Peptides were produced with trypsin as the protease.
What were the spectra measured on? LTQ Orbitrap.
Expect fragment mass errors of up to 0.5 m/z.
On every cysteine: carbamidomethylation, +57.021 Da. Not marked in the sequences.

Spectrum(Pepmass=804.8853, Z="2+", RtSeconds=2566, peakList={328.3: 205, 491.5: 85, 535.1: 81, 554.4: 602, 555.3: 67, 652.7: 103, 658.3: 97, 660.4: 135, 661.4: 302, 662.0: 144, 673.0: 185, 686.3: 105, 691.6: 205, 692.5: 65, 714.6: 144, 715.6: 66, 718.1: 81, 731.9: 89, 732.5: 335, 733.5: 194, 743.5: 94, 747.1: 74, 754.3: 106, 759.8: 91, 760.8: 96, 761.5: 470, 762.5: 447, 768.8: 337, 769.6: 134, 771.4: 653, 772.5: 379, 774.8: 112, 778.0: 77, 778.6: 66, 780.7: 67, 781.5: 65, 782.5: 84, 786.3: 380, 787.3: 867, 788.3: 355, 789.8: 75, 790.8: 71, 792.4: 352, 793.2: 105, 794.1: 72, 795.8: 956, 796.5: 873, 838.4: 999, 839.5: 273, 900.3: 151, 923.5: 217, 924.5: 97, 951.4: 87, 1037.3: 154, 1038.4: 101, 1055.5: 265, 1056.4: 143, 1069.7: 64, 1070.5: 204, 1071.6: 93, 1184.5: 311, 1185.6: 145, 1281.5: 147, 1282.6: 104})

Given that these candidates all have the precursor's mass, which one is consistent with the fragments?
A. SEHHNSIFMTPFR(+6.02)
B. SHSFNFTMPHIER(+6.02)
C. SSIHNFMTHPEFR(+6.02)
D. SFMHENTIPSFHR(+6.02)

C, peptide SSIHNFMTHPEFR(+6.02). Matches (b and y ions) = 7 for A, 4 for B, 14 for C and 3 for D.

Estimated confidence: 99%
Assigned peaks: 328.3 y2, 554.4 y4, 555.3 y4 M+1, 661.4 y10++, 686.3 b6, 691.6 y5, 692.5 y5 M+1, 718.1 y11++, 761.5 y12++, 792.4 y6, 793.2 y6 M+1, 795.8 parent-H2O++, 900.3 b8-H2O, 923.5 y7, 924.5 y7 M+1, 1037.3 b9-H2O, 1038.4 b9-H2O M+1, 1055.5 b9, 1056.4 b9 M+1, 1070.5 y8, 1071.6 y8 M+1, 1184.5 y9, 1185.6 y9 M+1, 1281.5 b11, 1282.6 b11 M+1